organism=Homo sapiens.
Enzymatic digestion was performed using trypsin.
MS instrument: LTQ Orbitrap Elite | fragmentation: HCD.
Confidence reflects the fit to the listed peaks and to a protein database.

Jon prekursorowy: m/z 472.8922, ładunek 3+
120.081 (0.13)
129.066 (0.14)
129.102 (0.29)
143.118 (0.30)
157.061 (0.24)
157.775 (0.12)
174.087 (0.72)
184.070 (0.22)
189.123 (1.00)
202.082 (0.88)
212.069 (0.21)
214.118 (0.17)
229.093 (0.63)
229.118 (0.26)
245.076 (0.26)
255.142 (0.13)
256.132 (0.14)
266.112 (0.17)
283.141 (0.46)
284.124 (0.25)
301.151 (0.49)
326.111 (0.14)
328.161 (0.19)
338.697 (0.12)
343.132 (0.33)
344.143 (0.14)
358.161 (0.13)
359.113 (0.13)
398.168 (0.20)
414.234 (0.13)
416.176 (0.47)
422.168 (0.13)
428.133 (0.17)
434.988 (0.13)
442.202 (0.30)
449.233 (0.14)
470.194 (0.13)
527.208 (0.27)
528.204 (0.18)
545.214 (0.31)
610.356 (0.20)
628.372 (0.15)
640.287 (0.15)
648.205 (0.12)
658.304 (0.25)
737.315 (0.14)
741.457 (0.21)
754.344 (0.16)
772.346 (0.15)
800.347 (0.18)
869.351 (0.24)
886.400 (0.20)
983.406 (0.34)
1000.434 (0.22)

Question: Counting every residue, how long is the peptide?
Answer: 13 residues in total.

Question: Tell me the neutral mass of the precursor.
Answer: Using (m/z − 1.00728) × 3, the mass is 1415.655 Da.

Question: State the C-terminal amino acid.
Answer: Valine (V).

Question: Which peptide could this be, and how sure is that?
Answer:
1. NSVDELNNNVEAV, confident, 99%

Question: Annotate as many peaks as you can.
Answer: 189.123: y2 | 202.082: b2 | 301.151: b3 | 416.176: b4 | 658.304: b6 | 772.346: b7 | 1000.434: b9 | 184.070: b2-H2O | 283.141: b3-H2O | 284.124: b3-NH3 | 398.168: b4-H2O | 527.208: b5-H2O | 983.406: b9-NH3 | 174.087: a2 | 214.118: int NV | 229.093: int NN | 229.118: int VE | 245.076: int DE | 328.161: int NNV | 344.143: int VDE | 358.161: int DEL | 442.202: int NNNV

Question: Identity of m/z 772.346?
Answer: The annotation at m/z 772.346 is b7, which stands for the first 7 residues (NSVDELN), charge 1+.